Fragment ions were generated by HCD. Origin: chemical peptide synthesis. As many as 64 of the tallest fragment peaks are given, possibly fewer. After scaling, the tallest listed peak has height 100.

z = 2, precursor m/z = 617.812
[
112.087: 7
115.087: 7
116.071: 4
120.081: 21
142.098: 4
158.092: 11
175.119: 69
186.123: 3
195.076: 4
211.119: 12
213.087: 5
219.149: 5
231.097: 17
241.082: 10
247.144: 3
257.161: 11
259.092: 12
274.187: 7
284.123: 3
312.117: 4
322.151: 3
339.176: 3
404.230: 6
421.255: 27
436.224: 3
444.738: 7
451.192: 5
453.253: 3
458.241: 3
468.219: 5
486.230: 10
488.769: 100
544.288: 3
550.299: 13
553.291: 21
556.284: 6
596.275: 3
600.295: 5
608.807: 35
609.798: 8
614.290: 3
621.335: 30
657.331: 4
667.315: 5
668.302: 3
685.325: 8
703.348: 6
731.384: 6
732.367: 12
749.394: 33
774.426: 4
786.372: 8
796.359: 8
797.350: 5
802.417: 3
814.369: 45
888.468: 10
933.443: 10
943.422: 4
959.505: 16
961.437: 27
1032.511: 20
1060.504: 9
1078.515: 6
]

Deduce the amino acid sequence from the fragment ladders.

Since the precursor at m/z 617.812 has charge 2+, its neutral mass is 1233.609 Da.

y ions, from the C-terminus, starting at water plus a proton (19.018):
y1 175.119: +156.101 = R
y2 274.187: +99.068 = V
y3 421.255: +147.068 = F
y4 550.299: +129.044 = E
y5 621.335: +71.036 = A
y6 749.394: +128.059 = Q
Delta (MH+ - last y): 485.22 = unidentified residues

b ladder, read from the N-terminal end, beginning with a proton (1.007):
b2 259.092: +258.085 = tentatively E + E
b4 486.230: +227.138 = possibly A + R, or L/I + N, or Q + V (order not shown)
b5 614.290: +128.060 = Q
b6 685.325: +71.035 = A
b7 814.369: +129.044 = E
b8 961.437: +147.068 = F
b9 1060.504: +99.067 = V
Last b ion to MH+ minus water: 156.10 = R

That gives <gap 258.085><gap 227.138>QAEFVR; these steps do not settle the rest.

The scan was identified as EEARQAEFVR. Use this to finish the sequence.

Gap 258.085 -> EE (258.085)
Gap 227.138 -> AR (227.138)
Its calculated mass is 1233.610 Da, and the precursor gives 1233.609.

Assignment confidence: 0.99
Assignments: y8++ (488.769), y1 (175.119), b7 (814.369), p-H2O++ (608.807), y6 (749.394), y5 (621.335), b8 (961.437), y3 (421.255), y9++ (553.291), imm(F) (120.081), a9 (1032.511), a2 (231.097), y8-NH3 (959.505), y4 (550.299), b2 (259.092), y6-NH3 (732.367), y2-NH3 (257.161), y1-NH3 (158.092), b2-H2O (241.082), b4 (486.230), y7-NH3 (888.468), a8 (933.443), b9 (1060.504), a7 (786.372), b6 (685.325), b7-H2O (796.359), y2 (274.187), y7-NH3++ (444.738), imm(R-NH3) (112.087), y3-NH3 (404.230), y6-H2O (731.384), b4-H2O (468.219), b6-H2O (667.315), int FV-CO (219.149), b3-H2O (312.117), b8-H2O (943.422), a6 (657.331), b5 (614.290), y9-H2O++ (544.288), b5-H2O (596.275), b6-NH3 (668.302), int FV (247.144), y7++ (453.253)